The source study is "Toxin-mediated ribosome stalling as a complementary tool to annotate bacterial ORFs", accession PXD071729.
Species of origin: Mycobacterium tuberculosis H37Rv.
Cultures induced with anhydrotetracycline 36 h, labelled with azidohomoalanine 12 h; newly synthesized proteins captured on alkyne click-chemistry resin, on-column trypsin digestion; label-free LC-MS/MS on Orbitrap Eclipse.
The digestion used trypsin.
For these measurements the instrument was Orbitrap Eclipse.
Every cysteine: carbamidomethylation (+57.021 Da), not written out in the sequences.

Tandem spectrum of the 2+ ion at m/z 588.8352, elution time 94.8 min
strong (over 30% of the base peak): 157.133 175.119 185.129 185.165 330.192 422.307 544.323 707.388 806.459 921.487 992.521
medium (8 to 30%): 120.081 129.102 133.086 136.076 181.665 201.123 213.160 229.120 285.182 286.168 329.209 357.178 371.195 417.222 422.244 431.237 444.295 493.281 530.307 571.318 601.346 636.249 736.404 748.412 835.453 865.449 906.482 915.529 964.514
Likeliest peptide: VIVETAAAFAGK, probability 90%
Molecular formula: C54H89N13O16
Calculated monoisotopic mass: 1175.6550 Da
Mass error: +0.7 ppm
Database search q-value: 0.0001
Observed mass: 1175.656 Da
What each peak is: Imm-F (120.081); y1-H2O (129.102); a2 (185.165); b2 (213.160); y4 (422.244); y5 (493.281); y11-H2O²⁺ (530.307); y8 (736.404); y9 (865.449); y10 (964.514)
Likely co-fragmented peptide: AIADVYLANAR (2+), giving y1 (175.119); b2 (185.129); b4 (371.195); y4 (431.237); y5 (544.323); y6 (707.388); y7 (806.459); y8 (921.487); y9 (992.521)